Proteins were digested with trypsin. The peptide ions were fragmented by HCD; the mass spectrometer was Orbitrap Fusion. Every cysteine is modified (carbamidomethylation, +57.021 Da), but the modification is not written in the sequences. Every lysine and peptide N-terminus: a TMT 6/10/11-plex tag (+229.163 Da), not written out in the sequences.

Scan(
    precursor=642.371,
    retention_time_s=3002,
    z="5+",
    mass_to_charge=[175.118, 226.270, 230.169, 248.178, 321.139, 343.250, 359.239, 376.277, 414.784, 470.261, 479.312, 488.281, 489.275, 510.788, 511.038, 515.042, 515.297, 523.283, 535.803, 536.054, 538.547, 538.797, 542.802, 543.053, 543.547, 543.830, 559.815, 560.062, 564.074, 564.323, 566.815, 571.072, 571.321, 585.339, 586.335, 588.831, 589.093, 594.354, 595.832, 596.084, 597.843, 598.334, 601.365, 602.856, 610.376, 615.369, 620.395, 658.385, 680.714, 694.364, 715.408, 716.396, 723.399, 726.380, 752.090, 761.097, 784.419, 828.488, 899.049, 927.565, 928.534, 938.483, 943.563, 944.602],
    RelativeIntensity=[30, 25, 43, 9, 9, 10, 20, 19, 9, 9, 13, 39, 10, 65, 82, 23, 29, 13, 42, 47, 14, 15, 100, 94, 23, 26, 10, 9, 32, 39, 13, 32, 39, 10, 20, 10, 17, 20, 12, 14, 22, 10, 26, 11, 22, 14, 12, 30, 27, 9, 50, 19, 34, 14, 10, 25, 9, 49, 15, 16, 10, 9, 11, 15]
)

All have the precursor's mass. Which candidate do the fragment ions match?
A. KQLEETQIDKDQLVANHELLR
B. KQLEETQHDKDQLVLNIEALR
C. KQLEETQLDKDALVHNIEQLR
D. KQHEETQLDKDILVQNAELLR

B, which is KQLEETQHDKDQLVLNIEALR.

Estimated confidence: near certain
Explained peaks: y1 at 175.118 | tag ion at 230.169 | y3 at 359.239 | b3^2 at 414.784 | internal LNIE at 470.261 | b4^2 at 479.312 | y4 at 488.281 | b9^3 at 523.283 | b5^2 at 543.830 | b6^2 at 594.354 | y5 at 601.365 | b7^2 at 658.385 | b11^3 at 680.714 | y6 at 715.408 | b12^3 at 723.399 | b13^3 at 761.097 | b9^2 at 784.419 | y7 at 828.488 | y8 at 927.565